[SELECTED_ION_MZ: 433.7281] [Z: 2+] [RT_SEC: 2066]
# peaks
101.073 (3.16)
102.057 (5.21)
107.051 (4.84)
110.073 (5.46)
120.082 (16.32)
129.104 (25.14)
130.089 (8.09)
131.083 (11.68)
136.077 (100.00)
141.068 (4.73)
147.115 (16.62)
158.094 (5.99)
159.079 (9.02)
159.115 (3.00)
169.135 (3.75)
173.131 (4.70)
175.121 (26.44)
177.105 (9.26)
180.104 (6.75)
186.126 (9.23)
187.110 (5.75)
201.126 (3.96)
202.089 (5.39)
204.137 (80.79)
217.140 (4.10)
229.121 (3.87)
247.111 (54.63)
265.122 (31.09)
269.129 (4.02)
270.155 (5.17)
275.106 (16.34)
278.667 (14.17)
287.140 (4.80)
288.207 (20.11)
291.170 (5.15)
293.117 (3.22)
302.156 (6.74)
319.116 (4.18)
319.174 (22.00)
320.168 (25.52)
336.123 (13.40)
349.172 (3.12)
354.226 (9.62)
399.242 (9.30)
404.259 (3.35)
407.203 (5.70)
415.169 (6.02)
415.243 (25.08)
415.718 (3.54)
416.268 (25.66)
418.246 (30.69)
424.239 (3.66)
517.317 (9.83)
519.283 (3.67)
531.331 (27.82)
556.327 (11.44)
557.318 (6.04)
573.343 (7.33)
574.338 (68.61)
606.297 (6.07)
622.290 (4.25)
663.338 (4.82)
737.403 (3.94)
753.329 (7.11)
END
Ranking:
1. DGYLVGSR - 98%
PTMs: none | Chemical formula: C37H59N11O13 | Theoretical neutral mass: 865.4294 Da | Mass error: +14.1 ppm | Matched intensity: 25% | Observed mass: 865.442 Da | Residues the ladder does not order: D1-Y3, G6-S7
Peak assignments: immonium Y (136.077), y1-NH3 (158.094), y1 (175.121), y3 (319.174), b3 (336.123), y4 (418.246), y5 (531.331)

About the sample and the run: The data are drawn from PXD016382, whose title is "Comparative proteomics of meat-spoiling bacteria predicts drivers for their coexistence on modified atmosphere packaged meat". Experimental condition: material: bacterial cells; medium: meat simulation medium; time: exponential growth phase. Enzyme used for proteolysis: trypsin. Fragmentation: HCD; instrument: Q Exactive HF-X.